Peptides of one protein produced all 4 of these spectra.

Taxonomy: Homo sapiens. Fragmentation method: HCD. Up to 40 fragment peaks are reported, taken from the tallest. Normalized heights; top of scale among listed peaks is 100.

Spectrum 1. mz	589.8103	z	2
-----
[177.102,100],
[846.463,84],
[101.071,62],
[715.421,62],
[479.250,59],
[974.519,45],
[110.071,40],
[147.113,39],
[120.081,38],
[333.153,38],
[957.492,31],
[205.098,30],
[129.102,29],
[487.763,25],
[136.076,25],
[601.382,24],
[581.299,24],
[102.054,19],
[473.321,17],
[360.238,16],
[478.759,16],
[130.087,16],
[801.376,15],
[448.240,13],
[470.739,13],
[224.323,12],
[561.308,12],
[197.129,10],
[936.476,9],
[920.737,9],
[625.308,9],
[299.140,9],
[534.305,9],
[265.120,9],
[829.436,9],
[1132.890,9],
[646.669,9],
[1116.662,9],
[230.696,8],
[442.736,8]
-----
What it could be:
1) GFQMNQLRGK (0.99)
Peak assignments: 101.071 is Q immonium; 120.081 is F immonium; 129.102 is y1-18; 130.087 is y1-17; 147.113 is y1; 177.102 is a2; 205.098 is b2; 333.153 is b3; 360.238 is y3; 473.321 is y4; 479.250 is y8-17^2+; 487.763 is y8^2+; 581.299 is parent-17^2+; 601.382 is y5; 715.421 is y6; 801.376 is b7-18; 829.436 is y7-17; 846.463 is y7; 957.492 is y8-17; 974.519 is y8

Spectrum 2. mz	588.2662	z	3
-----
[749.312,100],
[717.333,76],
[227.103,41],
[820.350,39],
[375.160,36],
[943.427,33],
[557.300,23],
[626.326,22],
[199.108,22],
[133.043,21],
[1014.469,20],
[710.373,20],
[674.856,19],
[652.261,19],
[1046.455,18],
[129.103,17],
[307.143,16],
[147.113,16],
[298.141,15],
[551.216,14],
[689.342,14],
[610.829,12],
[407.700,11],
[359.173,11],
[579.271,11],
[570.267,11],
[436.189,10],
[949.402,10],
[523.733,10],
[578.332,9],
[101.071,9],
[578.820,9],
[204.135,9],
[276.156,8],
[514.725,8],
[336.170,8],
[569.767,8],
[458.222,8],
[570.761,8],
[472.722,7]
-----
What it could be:
1) LREGTC[+57.0215]PEAPTDEC[+57.0215]K (0.99)
Peak assignments: 129.103 is y1-18; 133.043 is C(cam) immonium; 147.113 is y1; 199.108 is internal-PT; 227.103 is internal-PE; 298.141 is internal-PEA; 307.143 is y2; 359.173 is b6^2+; 375.160 is y6^2+; 407.700 is b7^2+; 436.189 is y3; 514.725 is y9-18^2+; 523.733 is y9^2+; 551.216 is y4; 557.300 is b5; 652.261 is y5; 689.342 is a6; 717.333 is b6; 749.312 is y6; 820.350 is y7; 943.427 is b8; 949.402 is y8; 1014.469 is b9; 1046.455 is y9

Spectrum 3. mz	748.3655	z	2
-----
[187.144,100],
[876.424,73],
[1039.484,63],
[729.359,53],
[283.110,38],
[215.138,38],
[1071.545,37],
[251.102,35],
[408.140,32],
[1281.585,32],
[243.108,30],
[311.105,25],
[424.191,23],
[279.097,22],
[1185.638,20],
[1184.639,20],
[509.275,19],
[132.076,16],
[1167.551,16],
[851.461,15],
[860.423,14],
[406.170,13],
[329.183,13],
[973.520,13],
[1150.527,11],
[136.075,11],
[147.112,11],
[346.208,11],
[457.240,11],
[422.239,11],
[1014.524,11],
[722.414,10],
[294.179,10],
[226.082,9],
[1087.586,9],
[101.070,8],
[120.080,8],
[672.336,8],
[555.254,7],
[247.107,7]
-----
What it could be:
1) TLNQYFGYSGAFK (0.99)
Peak assignments: 101.070 is Q immonium; 120.080 is F immonium; 136.075 is Y immonium; 147.112 is y1; 187.144 is a2; 215.138 is b2; 243.108 is internal-NQ; 251.102 is internal-YS; 294.179 is y2; 329.183 is b3; 406.170 is internal-NQY; 422.239 is y4; 457.240 is b4; 509.275 is y5; 672.336 is y6; 729.359 is y7; 876.424 is y8; 1039.484 is y9; 1150.527 is y10-17; 1167.551 is y10; 1281.585 is y11

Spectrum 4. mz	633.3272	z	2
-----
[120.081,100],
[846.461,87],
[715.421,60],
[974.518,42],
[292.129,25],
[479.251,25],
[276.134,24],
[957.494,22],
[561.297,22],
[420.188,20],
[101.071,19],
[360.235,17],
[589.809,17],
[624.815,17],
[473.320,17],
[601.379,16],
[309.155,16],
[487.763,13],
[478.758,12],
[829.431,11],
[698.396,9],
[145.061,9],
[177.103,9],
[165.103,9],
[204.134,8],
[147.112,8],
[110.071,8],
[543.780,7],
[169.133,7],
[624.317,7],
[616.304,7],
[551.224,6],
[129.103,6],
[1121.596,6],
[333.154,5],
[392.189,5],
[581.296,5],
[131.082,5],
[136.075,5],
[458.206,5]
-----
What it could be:
1) SGFQMNQLRGK (0.99)
Peak assignments: 101.071 is Q immonium; 120.081 is F immonium; 129.103 is y1-18; 145.061 is b2; 147.112 is y1; 204.134 is y2; 276.134 is internal-FQ; 292.129 is b3; 333.154 is internal-GFQ; 360.235 is y3; 392.189 is a4; 420.188 is b4; 473.320 is y4; 479.251 is y8-17^2+; 487.763 is y8^2+; 551.224 is b5; 561.297 is y9^2+; 581.296 is y10-17^2+; 589.809 is y10^2+; 601.379 is y5; 624.317 is parent-18^2+; 624.815 is parent-17^2+; 698.396 is y6-17; 715.421 is y6; 829.431 is y7-17; 846.461 is y7; 957.494 is y8-17; 974.518 is y8; 1121.596 is y9

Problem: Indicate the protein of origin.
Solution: Serotransferrin (TF, P02787).

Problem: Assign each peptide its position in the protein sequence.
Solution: SGFQMNQLRGK (124-134), GFQMNQLRGK (125-134), TLNQYFGYSGAFK (200-212), LREGTCPEAPTDECK (345-359).

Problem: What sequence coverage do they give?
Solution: A total of 39 of 698 residues (6%).